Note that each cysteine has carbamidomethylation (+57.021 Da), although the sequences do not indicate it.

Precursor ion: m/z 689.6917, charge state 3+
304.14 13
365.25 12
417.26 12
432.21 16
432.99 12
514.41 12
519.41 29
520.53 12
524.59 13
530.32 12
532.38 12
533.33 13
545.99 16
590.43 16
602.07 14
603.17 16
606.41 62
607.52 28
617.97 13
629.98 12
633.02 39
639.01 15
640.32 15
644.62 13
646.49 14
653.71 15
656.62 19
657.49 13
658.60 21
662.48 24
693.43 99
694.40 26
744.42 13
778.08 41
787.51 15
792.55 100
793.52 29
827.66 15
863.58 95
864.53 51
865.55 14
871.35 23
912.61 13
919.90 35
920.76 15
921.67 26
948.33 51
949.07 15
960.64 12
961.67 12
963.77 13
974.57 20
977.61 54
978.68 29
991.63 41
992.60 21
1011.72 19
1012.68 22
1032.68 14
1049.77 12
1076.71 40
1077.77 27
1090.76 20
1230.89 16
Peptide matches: {"TAGPSVSELIVQAVSSSKER plus a sodium ion in place of a proton (+21.982 Da), site not determined": "90%"}
From protein: H1.1 linker histone, cluster member (H1-1, A0AC11D1V3)
Protein's organism: Ovis aries
Annotated peaks:
ion	m/z
y4	519.41
y4 13C	520.53
y10++	545.99
y5	606.41
y5 13C	607.52
y6	693.43
y6 13C	694.40
y14++	778.08
y7	792.55
y7 13C	793.52
y15++	827.66
y8	863.58
y16++	871.35
y17++	919.90
y18++	948.33
y9-NH3 or y19-H2O++	974.57
b10	977.61
b10 13C	978.68
y9	991.63
y9 13C	992.60
b11	1076.71
b11 13C	1077.77
y10	1090.76

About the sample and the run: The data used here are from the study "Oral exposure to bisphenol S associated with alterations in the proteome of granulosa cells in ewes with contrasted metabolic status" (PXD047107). The specimen is from Ovis aries. The study examines how chronic oral bisphenol S exposure (0 or 50 µg/kg/day) affects the granulosa cell proteome of ewes on restricted or well-fed diets, in a 2x2 design with 4 pooled biological replicates per group. Conditions of this sample: strain: Ile-de-France; material: granulosa cells from preovulatory follicles; fraction: gel band 3. The digestion used trypsin. The measurements were made on LTQ Orbitrap Velos. Fragment tolerance: 0.5 m/z.